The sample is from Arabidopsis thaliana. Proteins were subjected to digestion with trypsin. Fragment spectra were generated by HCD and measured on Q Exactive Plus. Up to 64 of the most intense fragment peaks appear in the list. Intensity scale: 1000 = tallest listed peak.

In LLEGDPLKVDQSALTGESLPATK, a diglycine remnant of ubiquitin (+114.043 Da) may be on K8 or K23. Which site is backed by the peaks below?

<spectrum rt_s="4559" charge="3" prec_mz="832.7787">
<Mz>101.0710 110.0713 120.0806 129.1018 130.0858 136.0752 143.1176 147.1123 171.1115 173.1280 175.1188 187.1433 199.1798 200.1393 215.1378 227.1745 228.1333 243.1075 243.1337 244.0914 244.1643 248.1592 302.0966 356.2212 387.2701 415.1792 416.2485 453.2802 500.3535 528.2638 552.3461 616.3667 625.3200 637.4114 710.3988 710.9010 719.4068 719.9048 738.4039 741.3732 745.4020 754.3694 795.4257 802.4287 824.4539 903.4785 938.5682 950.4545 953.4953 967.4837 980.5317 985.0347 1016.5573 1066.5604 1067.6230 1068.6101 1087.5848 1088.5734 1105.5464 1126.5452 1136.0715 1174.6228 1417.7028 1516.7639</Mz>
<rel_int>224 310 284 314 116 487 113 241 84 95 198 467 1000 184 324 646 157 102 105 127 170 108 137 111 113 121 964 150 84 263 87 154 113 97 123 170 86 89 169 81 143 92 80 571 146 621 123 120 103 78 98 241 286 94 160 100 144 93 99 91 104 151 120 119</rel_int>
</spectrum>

Looking at y4 at 416.2485, y8 at 802.4287 and y9 at 903.4785, the match is with K8, not with K23. The site is K8, and the peptide is written LLEGDPLK(+114.04)VDQSALTGESLPATK.

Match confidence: 99%
Assigned peaks:
ion	m/z
imm(Q)	101.0710
y1-18	129.1018
y1-17	130.0858
y1	147.1123
internal-LT-28	187.1433
a2	199.1798
internal-LT	215.1378
b2	227.1745
internal-LE	243.1337
internal-DQ	244.0914
y2	248.1592
internal-EGD	302.0966
b3	356.2212
internal-LEGD	415.1792
y4	416.2485
internal-PLK(+114.04)	453.2802
b5	528.2638
internal-PLK(+114.04)V	552.3461
y6	616.3667
b6	625.3200
b7	738.4039
y7	745.4020
y8	802.4287
y9	903.4785
b8	980.5317
y18^2+	985.0347
y10	1016.5573
y11	1087.5848
y12	1174.6228
y14	1417.7028
y15	1516.7639